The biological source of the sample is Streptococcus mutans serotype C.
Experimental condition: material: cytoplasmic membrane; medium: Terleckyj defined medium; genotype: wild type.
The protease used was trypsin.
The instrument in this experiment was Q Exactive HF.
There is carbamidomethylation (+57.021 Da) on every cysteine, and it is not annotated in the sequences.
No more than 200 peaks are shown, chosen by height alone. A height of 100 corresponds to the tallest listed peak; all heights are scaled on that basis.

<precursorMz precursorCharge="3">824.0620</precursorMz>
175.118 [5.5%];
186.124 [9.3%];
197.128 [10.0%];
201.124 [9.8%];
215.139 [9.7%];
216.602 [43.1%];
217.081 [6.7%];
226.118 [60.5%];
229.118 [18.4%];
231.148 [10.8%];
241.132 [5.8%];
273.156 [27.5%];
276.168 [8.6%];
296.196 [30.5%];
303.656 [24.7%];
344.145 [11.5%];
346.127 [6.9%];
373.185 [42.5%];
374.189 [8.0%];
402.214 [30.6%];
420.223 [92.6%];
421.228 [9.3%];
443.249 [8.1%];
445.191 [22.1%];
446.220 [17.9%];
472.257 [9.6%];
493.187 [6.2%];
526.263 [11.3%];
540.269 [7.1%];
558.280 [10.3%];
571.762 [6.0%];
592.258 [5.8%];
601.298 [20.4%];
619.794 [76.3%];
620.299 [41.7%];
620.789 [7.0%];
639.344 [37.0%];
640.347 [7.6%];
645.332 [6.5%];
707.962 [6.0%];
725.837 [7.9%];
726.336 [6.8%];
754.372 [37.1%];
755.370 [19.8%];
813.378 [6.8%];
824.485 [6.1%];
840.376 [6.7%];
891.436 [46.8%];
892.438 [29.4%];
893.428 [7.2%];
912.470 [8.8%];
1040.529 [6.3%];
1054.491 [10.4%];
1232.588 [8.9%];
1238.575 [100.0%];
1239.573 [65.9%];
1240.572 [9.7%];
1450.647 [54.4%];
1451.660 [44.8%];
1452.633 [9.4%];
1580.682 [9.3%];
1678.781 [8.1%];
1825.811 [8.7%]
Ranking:
* SGKFPQFVEPDPSYHDISYTR, very high
Mods: none | Monoisotopic mass: 2469.1601 Da | Mass error: +1.7 ppm | Intensity explained: 77% | Bonds covered: 13 of 20 | Protein match: O-acetylhomoserine aminocarboxypropyltransferase/cysteine synthase (IGS65_002430, A0AAX1K3H3) | Location: 232-252 | Order taken from the database: S1-K3, P5-Q6, V8-E9, P10-D11, P12-S13, S18-Y19
Fragment matches:
mz,ion
175.118,y1
186.124,int. GK
201.124,int. IS
226.118,int. PQ
229.118,int. VE
273.156,b3
276.168,y2
373.185,int. FPQ
374.189,int. FPQ M+1
402.214,b4-H2O
420.223,b4
421.228,b4 M+1
446.220,y7++
472.257,int. PQFV
526.263,y4
601.298,int. PQFVE
619.794,y10++
620.299,y10++ M+1
639.344,y5
640.347,y5 M+1
645.332,b6
725.837,y12++
726.336,y12++ M+1
754.372,y6
755.370,y6 M+1
891.436,y7
892.438,y7 M+1
1054.491,y8
1232.588,b11
1238.575,y10
1239.573,y10 M+1
1240.572,y10 M+2
1450.647,y12
1451.660,y12 M+1
1678.781,y14
1825.811,y15